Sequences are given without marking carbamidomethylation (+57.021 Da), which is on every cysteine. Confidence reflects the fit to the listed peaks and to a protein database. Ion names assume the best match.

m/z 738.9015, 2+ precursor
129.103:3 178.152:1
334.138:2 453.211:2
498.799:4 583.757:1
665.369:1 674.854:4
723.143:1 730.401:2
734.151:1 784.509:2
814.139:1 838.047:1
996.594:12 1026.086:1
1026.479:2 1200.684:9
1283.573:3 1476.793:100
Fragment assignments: y1-H2O = 129.103; b3 = 334.138; y8 2+ = 498.799; y11 2+ = 665.369; y6 = 784.509; y8 = 996.594; y10 = 1200.684; p = 1476.793
Assignment: FEGFPDKQPRKK (prob. 0.90)
Modifications: none
Molecular formula: C68H105N19O18
Theoretical neutral mass: 1475.7885 Da
Explained intensity: 86%
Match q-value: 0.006
Measured neutral mass: 1475.788 Da

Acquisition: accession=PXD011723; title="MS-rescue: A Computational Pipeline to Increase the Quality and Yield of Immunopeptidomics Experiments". The sample material stems from Homo sapiens. Immunopeptidomics of the Jurkat T-cell leukemia line, in which HLA class I peptides were isolated after cell lysis with different detergents at concentrations above or below their critical micelle concentration. The data serve to test a computational pipeline that refines peptide-spectrum assignment using the HLA allele binding specificities of the cell line. There was no protease digestion in this experiment. Instrument = Orbitrap Fusion Lumos.